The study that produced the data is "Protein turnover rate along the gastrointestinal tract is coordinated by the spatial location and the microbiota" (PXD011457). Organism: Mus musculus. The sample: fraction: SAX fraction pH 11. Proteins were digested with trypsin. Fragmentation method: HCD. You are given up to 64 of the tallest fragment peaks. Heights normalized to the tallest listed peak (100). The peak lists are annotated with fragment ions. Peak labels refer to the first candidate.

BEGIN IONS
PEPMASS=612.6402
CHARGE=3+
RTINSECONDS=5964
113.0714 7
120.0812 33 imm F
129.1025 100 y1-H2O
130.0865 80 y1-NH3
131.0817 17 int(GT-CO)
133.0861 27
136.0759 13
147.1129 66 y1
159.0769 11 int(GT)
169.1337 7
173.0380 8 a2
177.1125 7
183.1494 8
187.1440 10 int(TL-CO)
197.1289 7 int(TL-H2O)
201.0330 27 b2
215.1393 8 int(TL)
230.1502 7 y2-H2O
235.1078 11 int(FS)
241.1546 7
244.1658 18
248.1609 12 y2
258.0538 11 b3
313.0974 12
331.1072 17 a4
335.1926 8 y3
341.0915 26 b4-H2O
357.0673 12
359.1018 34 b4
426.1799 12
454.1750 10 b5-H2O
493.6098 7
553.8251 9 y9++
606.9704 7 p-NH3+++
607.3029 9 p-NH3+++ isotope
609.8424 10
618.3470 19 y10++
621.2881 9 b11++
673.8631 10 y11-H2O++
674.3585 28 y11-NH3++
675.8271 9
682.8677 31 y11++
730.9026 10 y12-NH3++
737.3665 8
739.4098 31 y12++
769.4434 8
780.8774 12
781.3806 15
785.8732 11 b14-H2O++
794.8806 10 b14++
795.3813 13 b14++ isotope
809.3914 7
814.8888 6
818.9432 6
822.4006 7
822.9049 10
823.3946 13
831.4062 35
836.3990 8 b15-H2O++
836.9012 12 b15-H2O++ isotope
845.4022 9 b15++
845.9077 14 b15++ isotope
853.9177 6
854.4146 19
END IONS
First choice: C[Pyro-carbamidomethyl]GGTLEERAQRLFSTK
ID confidence: likely
Other candidates: none in contention
Measured neutral mass: 1834.899 Da